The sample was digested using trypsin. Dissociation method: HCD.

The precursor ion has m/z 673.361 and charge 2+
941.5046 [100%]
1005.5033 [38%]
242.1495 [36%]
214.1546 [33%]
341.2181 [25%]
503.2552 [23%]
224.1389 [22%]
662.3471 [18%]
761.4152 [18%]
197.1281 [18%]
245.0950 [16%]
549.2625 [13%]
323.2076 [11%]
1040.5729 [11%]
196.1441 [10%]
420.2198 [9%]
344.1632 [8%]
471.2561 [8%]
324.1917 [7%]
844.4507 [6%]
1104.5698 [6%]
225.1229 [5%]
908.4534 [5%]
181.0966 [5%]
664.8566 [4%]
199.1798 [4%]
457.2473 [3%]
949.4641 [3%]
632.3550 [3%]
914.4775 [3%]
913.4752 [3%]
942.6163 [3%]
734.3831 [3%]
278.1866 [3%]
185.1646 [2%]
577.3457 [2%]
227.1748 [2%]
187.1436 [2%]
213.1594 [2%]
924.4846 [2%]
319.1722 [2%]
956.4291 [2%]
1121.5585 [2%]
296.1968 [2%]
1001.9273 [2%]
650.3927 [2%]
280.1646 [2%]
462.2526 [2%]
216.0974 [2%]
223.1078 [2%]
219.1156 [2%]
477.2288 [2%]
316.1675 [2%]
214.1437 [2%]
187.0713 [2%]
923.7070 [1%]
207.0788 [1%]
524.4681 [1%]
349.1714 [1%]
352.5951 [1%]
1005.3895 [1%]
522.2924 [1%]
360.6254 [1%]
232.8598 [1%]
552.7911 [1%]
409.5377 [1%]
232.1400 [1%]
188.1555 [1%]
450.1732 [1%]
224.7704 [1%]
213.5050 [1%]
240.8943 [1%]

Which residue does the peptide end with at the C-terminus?
R = arginine.

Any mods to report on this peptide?
Yes, it carries oxidation on M5.

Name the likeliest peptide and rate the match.
1) QLVPM[Oxidation]VIETSGR (prob. 0.99)

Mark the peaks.
185.1646 (internal LV-CO), 197.1281 (internal VP), 213.1594 (internal LV), 214.1546 (a2), 224.1389 (b2-H2O), 225.1229 (b2-NH3), 232.1400 (y2), 242.1495 (b2), 245.0950 (internal PM[Oxidation]), 319.1722 (y3), 323.2076 (b3-H2O), 324.1917 (b3-NH3), 341.2181 (b3), 344.1632 (internal VPM[Oxidation]), 420.2198 (y4), 457.2473 (internal LVPM[Oxidation]), 471.2561 (y9-CH4SO++), 503.2552 (y9++), 549.2625 (y5), 552.7911 (y10++), 662.3471 (y6), 761.4152 (y7), 844.4507 (y8-CH4SO), 908.4534 (y8), 941.5046 (y9-CH4SO), 1005.5033 (y9), 1040.5729 (y10-CH4SO), 1104.5698 (y10)

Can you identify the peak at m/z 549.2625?
The peak at m/z 549.2625 comes from y5, that is, the last 5 residues (ETSGR), charge 1+.